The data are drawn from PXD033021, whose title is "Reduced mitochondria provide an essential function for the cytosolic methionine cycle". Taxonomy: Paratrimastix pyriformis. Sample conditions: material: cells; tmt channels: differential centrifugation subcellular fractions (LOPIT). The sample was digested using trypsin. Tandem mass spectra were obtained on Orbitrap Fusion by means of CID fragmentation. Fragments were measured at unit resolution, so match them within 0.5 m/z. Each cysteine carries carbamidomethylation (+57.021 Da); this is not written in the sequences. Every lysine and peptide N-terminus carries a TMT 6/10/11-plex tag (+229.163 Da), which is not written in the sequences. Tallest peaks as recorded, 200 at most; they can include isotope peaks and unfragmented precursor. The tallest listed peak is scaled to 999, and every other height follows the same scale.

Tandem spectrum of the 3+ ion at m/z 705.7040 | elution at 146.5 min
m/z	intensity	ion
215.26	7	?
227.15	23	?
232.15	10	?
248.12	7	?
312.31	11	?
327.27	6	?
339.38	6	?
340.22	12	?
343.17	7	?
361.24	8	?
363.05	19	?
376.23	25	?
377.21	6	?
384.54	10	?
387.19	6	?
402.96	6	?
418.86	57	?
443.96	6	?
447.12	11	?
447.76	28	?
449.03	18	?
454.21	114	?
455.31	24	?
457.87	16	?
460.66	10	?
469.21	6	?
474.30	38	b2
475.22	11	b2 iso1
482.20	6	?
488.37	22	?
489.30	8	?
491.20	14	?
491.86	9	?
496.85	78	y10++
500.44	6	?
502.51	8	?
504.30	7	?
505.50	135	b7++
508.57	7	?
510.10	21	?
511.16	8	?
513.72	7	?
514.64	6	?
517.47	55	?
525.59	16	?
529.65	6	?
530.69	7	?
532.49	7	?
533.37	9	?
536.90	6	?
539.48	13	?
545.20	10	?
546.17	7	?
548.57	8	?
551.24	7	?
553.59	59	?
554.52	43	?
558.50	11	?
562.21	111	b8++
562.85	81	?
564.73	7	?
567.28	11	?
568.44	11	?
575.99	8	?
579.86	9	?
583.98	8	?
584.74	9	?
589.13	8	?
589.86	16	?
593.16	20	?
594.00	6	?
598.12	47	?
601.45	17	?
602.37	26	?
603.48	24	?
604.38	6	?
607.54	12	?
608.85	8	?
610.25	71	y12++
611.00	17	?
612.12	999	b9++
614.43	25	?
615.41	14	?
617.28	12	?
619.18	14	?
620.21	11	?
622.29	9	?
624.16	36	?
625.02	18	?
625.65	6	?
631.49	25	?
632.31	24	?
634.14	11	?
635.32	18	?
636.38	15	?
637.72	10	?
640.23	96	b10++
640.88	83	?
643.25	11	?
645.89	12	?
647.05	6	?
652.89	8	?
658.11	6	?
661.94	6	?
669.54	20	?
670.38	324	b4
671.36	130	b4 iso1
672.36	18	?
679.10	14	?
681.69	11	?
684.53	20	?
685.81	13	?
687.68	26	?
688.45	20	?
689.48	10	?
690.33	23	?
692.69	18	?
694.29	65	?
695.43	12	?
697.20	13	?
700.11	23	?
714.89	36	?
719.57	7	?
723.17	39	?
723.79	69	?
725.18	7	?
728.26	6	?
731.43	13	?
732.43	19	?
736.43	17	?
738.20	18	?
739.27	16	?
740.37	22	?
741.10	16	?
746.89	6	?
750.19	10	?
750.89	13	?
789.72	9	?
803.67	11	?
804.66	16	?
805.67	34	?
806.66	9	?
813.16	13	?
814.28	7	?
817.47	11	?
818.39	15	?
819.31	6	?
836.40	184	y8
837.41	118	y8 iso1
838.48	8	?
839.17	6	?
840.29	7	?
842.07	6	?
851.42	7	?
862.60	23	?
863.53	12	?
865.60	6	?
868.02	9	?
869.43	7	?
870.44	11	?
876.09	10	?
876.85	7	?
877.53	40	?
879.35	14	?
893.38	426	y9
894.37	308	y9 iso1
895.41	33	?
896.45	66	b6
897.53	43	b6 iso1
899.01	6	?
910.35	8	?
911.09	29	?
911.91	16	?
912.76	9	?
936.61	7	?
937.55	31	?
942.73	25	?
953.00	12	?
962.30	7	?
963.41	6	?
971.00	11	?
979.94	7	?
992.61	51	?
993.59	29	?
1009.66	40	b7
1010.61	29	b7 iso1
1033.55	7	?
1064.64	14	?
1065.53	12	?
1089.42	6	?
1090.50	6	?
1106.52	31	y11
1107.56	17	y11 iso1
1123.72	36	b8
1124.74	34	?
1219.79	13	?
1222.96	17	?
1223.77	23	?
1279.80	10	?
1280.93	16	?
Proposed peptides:
#1 MLPVPEINVGPDGGFMGR	very strong
Modified residues: only the fixed ones
Elemental formula: C91[13C]4H152N23[15N]O26S2
Source protein: Leucine-rich repeat-containing protein 16 (PAPYR_6690, A0ABQ8UJY2)
Stretches of unproven order: M1-L2, P3-V4, P5-E6, P11-R18